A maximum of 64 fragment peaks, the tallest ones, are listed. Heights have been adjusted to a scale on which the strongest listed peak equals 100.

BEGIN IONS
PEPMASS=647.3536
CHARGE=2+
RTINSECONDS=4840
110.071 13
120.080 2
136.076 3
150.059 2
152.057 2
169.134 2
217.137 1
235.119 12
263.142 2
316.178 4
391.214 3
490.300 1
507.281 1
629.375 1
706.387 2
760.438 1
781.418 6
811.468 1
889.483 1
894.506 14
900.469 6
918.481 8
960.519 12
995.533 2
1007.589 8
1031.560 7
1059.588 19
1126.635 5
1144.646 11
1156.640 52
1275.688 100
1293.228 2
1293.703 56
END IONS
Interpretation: HPVAERLDILM
Match confidence: 99%
Competing matches: none found
Modified residues: none; Explained intensity: 59%; Backbone bonds with an ion: 8 of 10; Species: Homo sapiens
Interpreted peaks:
p	1293.703
y10	1156.640
y9	1059.588
immonium H	110.071
y8	960.519
b2	235.119
b10	1144.646
b8	918.481
b9	1031.560
b8-H2O	900.469
b10-H2O	1126.635
b3-H2O	316.178
y2	263.142
y1	150.059
b9-H2O++	507.281
y7	889.483
y6	760.438

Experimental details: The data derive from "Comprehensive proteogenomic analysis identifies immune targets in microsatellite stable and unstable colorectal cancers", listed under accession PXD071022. The sample derives from Homo sapiens. The sample: material: primary tumor tissue (rectum); clinical group: rectum adenocarcinoma; extract: HLA class I peptides (W6/32 immunoprecipitation). A protease was not used on the sample before the peptides were measured. Measured on Orbitrap Ascend.